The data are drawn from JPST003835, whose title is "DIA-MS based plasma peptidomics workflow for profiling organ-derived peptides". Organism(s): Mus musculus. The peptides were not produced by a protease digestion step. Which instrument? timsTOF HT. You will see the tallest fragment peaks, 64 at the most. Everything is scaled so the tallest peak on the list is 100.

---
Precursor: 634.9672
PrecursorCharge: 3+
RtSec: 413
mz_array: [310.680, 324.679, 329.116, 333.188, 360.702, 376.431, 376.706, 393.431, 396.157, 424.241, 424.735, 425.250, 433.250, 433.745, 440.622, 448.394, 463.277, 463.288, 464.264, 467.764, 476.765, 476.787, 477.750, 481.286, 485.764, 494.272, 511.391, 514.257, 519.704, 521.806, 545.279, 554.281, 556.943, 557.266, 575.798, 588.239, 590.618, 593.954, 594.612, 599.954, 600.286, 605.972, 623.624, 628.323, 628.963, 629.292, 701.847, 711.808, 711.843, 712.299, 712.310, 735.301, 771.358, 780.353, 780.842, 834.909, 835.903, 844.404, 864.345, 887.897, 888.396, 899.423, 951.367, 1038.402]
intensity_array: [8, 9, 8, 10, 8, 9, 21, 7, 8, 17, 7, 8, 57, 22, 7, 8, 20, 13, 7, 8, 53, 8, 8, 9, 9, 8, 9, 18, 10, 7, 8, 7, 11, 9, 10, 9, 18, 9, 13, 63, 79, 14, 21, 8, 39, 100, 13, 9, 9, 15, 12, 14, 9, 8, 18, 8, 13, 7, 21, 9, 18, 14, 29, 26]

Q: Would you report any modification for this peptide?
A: No reportable modification.

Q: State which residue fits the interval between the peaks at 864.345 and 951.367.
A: Delta = 87.022; match: serine (S) (residue mass 87.032).

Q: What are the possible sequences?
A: KSKHPSSISSESFHEES, probability 99%

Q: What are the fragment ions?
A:
y6: 735.301
y7: 864.345
y8: 951.367
y9: 1038.402
y9^2: 519.704
y13^2: 711.808
y16^2: 887.897
b4: 481.286
b6^2: 333.188
b7^2: 376.706
b8^2: 433.250
b9^2: 476.765
b12^2: 628.323
b13^2: 701.847
b15^2: 834.909
b16^2: 899.423
b4-H2O: 463.277
b4-NH3: 464.264
b6-NH3^2: 324.679
b8-H2O^2: 424.241
b8-NH3^2: 424.735
b9-H2O^2: 467.764
b11-H2O^2: 575.798
precursor-H2O^3: 628.963
precursor-NH3^3: 629.292
y13^2 13C: 712.310
y16^2 13C: 888.396

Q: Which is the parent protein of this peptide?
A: Seminal vesicle secretory protein 5 (Svs5, P30933), residues 67 to 83.